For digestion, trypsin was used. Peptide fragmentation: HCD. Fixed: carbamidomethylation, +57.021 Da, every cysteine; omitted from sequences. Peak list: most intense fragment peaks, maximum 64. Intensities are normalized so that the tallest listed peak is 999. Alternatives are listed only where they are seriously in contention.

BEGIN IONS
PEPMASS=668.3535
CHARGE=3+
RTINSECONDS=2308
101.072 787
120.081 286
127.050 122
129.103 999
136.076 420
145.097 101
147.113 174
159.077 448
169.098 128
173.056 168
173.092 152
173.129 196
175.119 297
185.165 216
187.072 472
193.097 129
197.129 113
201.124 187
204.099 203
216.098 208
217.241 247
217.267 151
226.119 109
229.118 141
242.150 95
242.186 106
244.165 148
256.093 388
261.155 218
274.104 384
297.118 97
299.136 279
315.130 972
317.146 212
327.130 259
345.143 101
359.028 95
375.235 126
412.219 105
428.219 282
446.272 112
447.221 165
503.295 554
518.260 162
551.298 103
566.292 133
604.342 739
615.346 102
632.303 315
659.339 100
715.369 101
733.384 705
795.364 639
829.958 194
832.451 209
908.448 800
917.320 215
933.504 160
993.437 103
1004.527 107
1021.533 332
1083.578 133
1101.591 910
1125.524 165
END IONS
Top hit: not identified
Measured neutral mass: 2002.039 Da